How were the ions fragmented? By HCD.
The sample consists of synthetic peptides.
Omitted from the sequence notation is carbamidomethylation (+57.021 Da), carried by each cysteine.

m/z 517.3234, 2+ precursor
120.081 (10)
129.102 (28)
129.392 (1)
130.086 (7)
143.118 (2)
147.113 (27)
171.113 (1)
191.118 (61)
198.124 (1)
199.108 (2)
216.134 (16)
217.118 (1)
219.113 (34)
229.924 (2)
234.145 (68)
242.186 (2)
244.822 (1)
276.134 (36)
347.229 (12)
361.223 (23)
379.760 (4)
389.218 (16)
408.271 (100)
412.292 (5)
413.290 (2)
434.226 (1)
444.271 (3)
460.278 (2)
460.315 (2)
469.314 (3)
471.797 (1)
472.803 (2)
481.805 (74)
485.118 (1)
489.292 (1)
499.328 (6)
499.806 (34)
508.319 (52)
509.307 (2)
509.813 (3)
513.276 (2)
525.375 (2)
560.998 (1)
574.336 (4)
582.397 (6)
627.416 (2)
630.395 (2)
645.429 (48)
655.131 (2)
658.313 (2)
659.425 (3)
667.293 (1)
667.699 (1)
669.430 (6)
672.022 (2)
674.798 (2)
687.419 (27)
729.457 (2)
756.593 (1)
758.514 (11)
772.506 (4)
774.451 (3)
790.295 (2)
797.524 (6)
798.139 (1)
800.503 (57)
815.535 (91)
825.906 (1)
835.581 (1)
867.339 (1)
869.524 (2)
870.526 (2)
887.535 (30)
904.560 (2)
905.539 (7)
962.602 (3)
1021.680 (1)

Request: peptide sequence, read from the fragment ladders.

In neutral form, the 2+ precursor at m/z 517.3234 has a mass of 1032.632 Da.

The y-ion series, read from the C-terminus, with a start of 19.018 (water plus a proton):
y1 147.113: +128.095 = K
y2 234.145: +87.032 = S
y3 347.229: +113.084 = L/I
y4 460.315: +113.086 = L/I
y6 645.429: +185.114 = possibly G + K (order not shown)
y7 758.514: +113.085 = L/I
y8 815.535: +57.021 = G
y9 962.602: +147.067 = F
Taking the last y ion from MH+ leaves 71.04 = A

Beginning at a proton (1.007), read the b ions from the N-terminus:
b2 219.113: +218.106 = possibly A + F (order not shown)
b3 276.134: +57.021 = G
b4 389.218: +113.084 = L/I
b6 574.336: +185.118 = possibly G + K (order not shown)
b7 687.419: +113.083 = L/I
b8 800.503: +113.084 = L/I
b9 887.535: +87.032 = S
Delta (MH+ - H2O - last b): 128.09 = K

That gives AFGL[gap 185.118]LLSK; these steps do not settle the rest. L is written for L/I.

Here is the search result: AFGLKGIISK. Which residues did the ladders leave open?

185.118: KG, 185.116 by calculation
The peptide's calculated mass is 1032.633 Da.

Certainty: secure
Marked peaks:
imm F: 120.08
y(1)-H2O: 129.10
y(1)-NH3: 130.09
internal-GL-CO: 143.12
y(1): 147.11
internal-GL: 171.11
a(2): 191.12
y(2)-H2O: 216.13
y(2)-NH3: 217.12
b(2): 219.11
y(2): 234.15
internal-LK: 242.19
b(3): 276.13
y(3): 347.23
a(4): 361.22
y(7) 2+: 379.76
b(4): 389.22
y(8) 2+: 408.27
internal-LKGI: 412.29
b(9) 2+: 444.27
y(4): 460.32
y(9)-H2O 2+: 472.80
y(9) 2+: 481.81
y(5)-H2O: 499.33
precursor-H2O 2+: 508.32
b(6): 574.34
y(6)-H2O: 627.42
y(6): 645.43
a(7): 659.43
b(7): 687.42
y(7): 758.51
a(8): 772.51
y(8)-H2O: 797.52
b(8): 800.50
y(8): 815.54
b(9)-H2O: 869.52
b(9)-H2O M+1: 870.53
b(9): 887.54
y(9): 962.60